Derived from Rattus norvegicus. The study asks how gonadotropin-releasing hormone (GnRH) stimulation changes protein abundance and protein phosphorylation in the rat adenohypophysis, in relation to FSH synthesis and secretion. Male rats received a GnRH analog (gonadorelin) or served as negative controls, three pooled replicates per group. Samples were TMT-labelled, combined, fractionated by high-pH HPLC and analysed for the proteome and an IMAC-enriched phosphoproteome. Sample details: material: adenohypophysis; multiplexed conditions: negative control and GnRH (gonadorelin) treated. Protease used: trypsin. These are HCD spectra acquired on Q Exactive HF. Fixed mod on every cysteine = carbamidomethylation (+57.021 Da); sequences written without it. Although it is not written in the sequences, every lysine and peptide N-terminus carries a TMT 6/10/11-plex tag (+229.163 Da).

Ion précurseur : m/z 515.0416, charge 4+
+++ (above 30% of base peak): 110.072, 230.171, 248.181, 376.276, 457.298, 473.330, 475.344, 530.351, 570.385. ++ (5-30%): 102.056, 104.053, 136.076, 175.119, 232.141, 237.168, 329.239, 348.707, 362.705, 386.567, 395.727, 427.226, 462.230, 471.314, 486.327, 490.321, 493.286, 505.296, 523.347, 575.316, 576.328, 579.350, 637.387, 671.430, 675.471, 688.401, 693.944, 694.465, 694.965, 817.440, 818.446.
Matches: {"LNITPSSGATGNNAGPK": "90%"}
Modifications: only the fixed ones
Molecular formula: C82[13C]8H151N23[15N]2O29
Precursor mass error: +2.6 ppm
Intensity explained: 36%
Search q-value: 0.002
Neutral mass: 2056.137 Da
Assigned peaks: whole tag = 230.171; y2^2 = 237.168; y1 = 376.276; b2 = 457.298; y2 = 473.330; y3 = 530.351; b3 = 570.385; b4 = 671.430